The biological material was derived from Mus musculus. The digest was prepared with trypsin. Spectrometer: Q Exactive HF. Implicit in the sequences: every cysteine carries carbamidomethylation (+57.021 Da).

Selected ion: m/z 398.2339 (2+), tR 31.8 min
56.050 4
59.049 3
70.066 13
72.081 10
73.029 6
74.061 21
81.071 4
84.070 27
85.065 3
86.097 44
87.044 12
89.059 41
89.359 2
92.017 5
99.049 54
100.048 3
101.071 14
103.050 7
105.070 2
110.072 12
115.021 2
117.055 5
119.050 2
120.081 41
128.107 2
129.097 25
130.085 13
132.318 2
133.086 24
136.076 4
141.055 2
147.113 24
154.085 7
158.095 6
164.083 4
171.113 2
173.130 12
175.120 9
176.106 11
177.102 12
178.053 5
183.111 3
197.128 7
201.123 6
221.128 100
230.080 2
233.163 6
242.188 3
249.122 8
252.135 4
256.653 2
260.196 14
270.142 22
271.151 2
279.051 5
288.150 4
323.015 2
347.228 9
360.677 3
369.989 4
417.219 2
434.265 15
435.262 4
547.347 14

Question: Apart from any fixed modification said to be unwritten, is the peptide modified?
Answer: No reportable modification.

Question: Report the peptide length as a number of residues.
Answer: Length: 7 residues.

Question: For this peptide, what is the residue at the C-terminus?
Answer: Residue: lysine (K).

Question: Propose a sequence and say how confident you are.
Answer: TFLSSLK (99%)

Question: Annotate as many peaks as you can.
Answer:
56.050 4 unassigned
59.049 3 unassigned
70.066 13 unassigned
72.081 10 unassigned
73.029 6 unassigned
74.061 21 a1
81.071 4 unassigned
84.070 27 unassigned
85.065 3 unassigned
86.097 44 Imm-L/I
87.044 12 unassigned
89.059 41 unassigned
89.359 2 unassigned
92.017 5 unassigned
99.049 54 unassigned
100.048 3 unassigned
101.071 14 unassigned
103.050 7 unassigned
105.070 2 unassigned
110.072 12 unassigned
115.021 2 unassigned
117.055 5 unassigned
119.050 2 unassigned
120.081 41 Imm-F
128.107 2 unassigned
129.097 25 unassigned
130.085 13 y1-NH3
132.318 2 unassigned
133.086 24 unassigned
136.076 4 unassigned
141.055 2 unassigned
147.113 24 y1
154.085 7 unassigned
158.095 6 unassigned
164.083 4 unassigned
171.113 2 unassigned
173.130 12 internal LS-CO
175.120 9 unassigned
176.106 11 unassigned
177.102 12 unassigned
178.053 5 unassigned
183.111 3 internal LS-H2O
197.128 7 unassigned
201.123 6 internal LS
221.128 100 a2
230.080 2 unassigned
233.163 6 unassigned
242.188 3 y2-H2O
249.122 8 b2
252.135 4 unassigned
256.653 2 unassigned
260.196 14 y2
270.142 22 unassigned
271.151 2 unassigned
279.051 5 unassigned
288.150 4 unassigned
323.015 2 unassigned
347.228 9 y3
360.677 3 unassigned
369.989 4 unassigned
417.219 2 unassigned
434.265 15 y4
435.262 4 unassigned
547.347 14 y5

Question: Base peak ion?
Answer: m/z 221.128: a2, the first 2 residues (TF), charge 1+, minus CO.

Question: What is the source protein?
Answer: CKLF-like MARVEL transmembrane domain-containing protein 5 (Cmtm5, Q9D6G9), residues 28 to 34.

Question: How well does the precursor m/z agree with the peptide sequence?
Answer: We calculate m/z 398.2342, so the error is -0.7 ppm.